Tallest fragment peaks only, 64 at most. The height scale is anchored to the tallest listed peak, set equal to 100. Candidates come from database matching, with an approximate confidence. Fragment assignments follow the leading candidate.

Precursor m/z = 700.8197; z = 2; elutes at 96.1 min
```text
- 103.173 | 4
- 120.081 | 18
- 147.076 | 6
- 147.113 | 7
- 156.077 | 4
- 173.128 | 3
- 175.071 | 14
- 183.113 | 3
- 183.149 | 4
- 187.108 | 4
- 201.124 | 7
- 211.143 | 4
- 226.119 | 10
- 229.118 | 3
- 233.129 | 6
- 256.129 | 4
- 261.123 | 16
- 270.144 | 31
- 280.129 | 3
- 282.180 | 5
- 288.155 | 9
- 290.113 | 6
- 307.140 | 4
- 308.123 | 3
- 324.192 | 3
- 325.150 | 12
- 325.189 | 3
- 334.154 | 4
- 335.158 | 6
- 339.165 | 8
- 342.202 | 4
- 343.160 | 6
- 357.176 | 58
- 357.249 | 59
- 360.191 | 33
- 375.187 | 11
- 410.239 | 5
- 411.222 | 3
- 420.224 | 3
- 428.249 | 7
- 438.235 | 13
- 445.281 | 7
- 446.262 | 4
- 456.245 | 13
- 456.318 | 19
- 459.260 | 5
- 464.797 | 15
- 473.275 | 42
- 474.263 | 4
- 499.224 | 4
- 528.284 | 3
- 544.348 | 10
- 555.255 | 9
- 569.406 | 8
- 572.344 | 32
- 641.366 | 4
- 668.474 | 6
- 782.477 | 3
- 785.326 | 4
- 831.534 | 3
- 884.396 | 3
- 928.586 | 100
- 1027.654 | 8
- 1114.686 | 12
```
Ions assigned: imm F = 120.08 | y(1) = 156.08 | b(5)-H2O = 499.22 | y(9)^2 = 555.26 | y(6) = 785.33 | y(7) = 884.40
Proposed sequence: SGFPQVSM(ox)FFTH
Probability correct: 0.50
Measured neutral mass: 1399.625 Da

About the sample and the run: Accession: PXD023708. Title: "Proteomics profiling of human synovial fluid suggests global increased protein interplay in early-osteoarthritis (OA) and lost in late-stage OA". Organism: Homo sapiens. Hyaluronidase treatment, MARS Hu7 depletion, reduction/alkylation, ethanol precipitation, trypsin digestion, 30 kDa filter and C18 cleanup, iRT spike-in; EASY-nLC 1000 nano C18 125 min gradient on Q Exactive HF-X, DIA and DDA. The sample: material: synovial fluid; clinical group: knee osteoarthritis. Proteins were proteolysed with trypsin. Spectra were acquired by HCD fragmentation; the instrument was Q Exactive HF-X.